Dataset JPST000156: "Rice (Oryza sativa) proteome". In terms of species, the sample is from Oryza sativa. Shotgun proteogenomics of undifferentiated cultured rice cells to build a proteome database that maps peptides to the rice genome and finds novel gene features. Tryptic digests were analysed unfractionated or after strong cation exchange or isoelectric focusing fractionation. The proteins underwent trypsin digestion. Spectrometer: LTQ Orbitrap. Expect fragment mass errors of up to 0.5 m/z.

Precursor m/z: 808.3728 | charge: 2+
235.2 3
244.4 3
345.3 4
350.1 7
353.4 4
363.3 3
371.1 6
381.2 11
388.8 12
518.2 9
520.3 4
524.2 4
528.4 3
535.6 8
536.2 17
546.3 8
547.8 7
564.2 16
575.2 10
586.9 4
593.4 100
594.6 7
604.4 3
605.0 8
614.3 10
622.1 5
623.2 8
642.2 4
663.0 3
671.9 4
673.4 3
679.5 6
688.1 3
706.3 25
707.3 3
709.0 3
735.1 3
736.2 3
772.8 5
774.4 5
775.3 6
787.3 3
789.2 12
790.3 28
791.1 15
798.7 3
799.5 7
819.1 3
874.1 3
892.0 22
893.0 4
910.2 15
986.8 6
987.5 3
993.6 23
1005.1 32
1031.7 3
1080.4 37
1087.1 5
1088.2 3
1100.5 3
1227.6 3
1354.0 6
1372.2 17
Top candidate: [Acetyl]-GSSDFSWTLPDHPK
Est. probability: 0.99
Modifications: acetylation on the N-terminus | Chemical formula: C73H102N18O24 | Precursor error: -0.2 ppm | Intensity explained: 55% | Backbone bonds with an ion: 7 of 13 | Measured neutral mass: 1614.731 Da | Residues whose order the peaks leave open: G1-S3, W7-T8, P10-D11, H12-K14
Annotation: b4-H2O = 371.1 | y3 = 381.2 | b4 = 388.8 | b5-H2O = 518.2 | b5 = 536.2 | y5-H2O = 575.2 | y5 = 593.4 | y10(2+) = 614.3 | b6 = 623.2 | y11(2+) = 671.9 | y6 = 706.3 | y6 M+1 = 707.3 | y7-NH3 = 790.3 | y7-NH3 M+1 = 791.1 | prec-H2O(2+) = 799.5 | b8 = 910.2 | y8 = 993.6 | y9 = 1080.4 | y10 = 1227.6